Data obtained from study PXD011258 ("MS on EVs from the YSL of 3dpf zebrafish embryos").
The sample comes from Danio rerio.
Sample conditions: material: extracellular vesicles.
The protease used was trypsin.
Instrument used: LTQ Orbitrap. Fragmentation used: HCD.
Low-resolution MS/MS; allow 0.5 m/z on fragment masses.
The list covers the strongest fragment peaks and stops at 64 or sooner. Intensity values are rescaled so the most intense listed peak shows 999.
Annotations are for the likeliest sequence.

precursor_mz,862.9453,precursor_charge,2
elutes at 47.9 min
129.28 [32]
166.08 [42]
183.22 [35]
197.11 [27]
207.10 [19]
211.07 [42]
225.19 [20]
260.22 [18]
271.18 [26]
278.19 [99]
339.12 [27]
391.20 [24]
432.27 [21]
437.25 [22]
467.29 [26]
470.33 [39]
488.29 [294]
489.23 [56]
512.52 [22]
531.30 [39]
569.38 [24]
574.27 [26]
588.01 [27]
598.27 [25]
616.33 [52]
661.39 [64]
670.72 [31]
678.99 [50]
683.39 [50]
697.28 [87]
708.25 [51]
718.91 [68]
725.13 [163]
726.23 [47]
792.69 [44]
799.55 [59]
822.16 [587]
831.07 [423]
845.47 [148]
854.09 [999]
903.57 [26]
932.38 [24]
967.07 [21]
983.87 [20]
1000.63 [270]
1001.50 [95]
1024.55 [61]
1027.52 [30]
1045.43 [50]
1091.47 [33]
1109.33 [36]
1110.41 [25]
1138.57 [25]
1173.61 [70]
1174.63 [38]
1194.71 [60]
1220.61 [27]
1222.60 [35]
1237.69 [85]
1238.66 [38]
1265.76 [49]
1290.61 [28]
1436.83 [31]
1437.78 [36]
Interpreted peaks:
260.22 y2-H2O
271.18 b2-H2O
278.19 y2
391.20 y3
432.27 a4
470.33 y4-H2O
488.29 y4
489.23 y4 iso1
531.30 b5
569.38 y10(2+)
616.33 y5
697.28 a7
708.25 b7-NH3
718.91 y14(2+)
799.55 y7-NH3
854.09 precursor-H2O(2+)
903.57 y8
1000.63 y9
1001.50 y9 iso1
1091.47 b11-H2O
1194.71 y11
1220.61 b12-NH3
1237.69 b12
1238.66 b12 iso1
1265.76 y12
1436.83 y14
Top candidate: [Acetyl]-VM[Oxidation]GNAGHPSSLKPIMK
How sure: probable
PTMs: acetylation on the N-terminus and oxidation on M2 | Elemental formula: C74H125N21O22S2 | Monoisotopic mass: 1723.8749 Da | Intensity explained: 52% | Bond coverage: 10 of 15